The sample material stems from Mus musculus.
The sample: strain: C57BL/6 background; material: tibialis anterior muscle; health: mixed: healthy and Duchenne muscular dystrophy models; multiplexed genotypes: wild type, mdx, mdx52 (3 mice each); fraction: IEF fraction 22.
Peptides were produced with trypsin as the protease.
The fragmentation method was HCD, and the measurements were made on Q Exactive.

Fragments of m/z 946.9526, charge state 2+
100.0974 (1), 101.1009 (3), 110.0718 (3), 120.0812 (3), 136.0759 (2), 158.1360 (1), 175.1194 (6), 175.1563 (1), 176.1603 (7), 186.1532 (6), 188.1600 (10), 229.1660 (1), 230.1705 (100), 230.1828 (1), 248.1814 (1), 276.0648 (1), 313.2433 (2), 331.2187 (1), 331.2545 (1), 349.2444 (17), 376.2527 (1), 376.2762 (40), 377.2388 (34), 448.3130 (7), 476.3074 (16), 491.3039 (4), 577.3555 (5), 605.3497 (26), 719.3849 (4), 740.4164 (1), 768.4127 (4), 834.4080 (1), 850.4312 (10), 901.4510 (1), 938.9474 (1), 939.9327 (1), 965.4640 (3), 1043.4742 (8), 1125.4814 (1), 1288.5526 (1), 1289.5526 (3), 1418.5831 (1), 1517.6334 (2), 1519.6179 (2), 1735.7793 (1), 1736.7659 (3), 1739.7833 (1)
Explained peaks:
- 376.2762: y1
- 491.3039: y2
- 719.3849: y4
- 850.4312: y5
- 965.4640: y6
- 1125.4814: y7
- 377.2388: b1
- 476.3074: b2
- 605.3497: b3
- 768.4127: b4
- 1043.4742: b6
- 1288.5526: b8
- 1517.6334: b10
- 349.2444: a1
- 448.3130: a2
- 577.3555: a3
- 740.4164: a4
- 276.0648: int. C[Carbamidomethyl]D
- 120.0812: immonium F
- 136.0759: immonium Y
- 230.1705: intact tag
ID: [TMT6plex]-FVEYC[Carbamidomethyl]DMNNDK[TMT6plex]
Conf.: 99%
Could also be: none found
Modifications: a TMT 6/10/11-plex tag on the N-terminus, carbamidomethylation on C5 and a TMT 6/10/11-plex tag on K11 | Molecular formula: C76[13C]8H127N17[15N]2O26S2 | Calculated monoisotopic mass: 1891.8850 Da | Error: +3.0 ppm | Backbone bonds with an ion: 10 of 10 | Taxon: Mus musculus | Precursor neutral mass: 1891.891 Da